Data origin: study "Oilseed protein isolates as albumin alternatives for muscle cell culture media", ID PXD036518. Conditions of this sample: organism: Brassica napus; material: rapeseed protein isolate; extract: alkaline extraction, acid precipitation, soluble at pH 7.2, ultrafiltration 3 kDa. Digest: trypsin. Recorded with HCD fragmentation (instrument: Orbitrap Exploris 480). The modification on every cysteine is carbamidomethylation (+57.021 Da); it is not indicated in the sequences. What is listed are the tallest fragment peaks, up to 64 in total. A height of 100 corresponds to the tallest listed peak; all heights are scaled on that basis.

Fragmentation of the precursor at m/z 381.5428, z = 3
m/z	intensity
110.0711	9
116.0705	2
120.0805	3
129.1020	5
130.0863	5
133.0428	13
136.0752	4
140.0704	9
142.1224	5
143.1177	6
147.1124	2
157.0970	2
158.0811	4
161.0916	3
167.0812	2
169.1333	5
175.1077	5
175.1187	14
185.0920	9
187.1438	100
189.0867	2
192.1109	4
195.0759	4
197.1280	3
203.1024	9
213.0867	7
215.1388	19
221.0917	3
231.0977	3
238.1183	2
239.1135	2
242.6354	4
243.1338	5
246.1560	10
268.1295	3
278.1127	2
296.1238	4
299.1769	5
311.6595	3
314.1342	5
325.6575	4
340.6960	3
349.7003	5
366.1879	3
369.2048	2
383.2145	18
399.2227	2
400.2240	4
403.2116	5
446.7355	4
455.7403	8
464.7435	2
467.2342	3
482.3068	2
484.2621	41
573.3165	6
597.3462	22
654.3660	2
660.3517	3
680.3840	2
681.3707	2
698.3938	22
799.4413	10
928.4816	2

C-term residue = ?
That is arginine (R).

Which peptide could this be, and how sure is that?
TLETTLTHAR
Est. probability: 0.99

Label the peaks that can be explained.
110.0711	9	H immonium
116.0705	2	?
120.0805	3	?
129.1020	5	?
130.0863	5	?
133.0428	13	?
136.0752	4	?
140.0704	9	?
142.1224	5	?
143.1177	6	?
147.1124	2	?
157.0970	2	?
158.0811	4	?
161.0916	3	?
167.0812	2	?
169.1333	5	?
175.1077	5	internal-TT-CO
175.1187	14	y1
185.0920	9	internal-TT-H2O
187.1438	100	a2
189.0867	2	?
192.1109	4	y3^2+
195.0759	4	?
197.1280	3	b2-H2O
203.1024	9	internal-TT
213.0867	7	internal-ET-H2O
215.1388	19	b2
221.0917	3	?
231.0977	3	internal-ET
238.1183	2	?
239.1135	2	internal-TH
242.6354	4	y4^2+
243.1338	5	internal-LE
246.1560	10	y2
268.1295	3	?
278.1127	2	?
296.1238	4	?
299.1769	5	y5^2+
311.6595	3	?
314.1342	5	?
325.6575	4	?
340.6960	3	y6-H2O^2+
349.7003	5	y6^2+
366.1879	3	y3-NH3
369.2048	2	?
383.2145	18	y3
399.2227	2	?
400.2240	4	y7^2+
403.2116	5	?
446.7355	4	?
455.7403	8	y8-H2O^2+
464.7435	2	y8^2+
467.2342	3	y4-NH3
482.3068	2	?
484.2621	41	y4
573.3165	6	?
597.3462	22	y5
654.3660	2	?
660.3517	3	?
680.3840	2	y6-H2O
681.3707	2	y6-NH3
698.3938	22	y6
799.4413	10	y7
928.4816	2	y8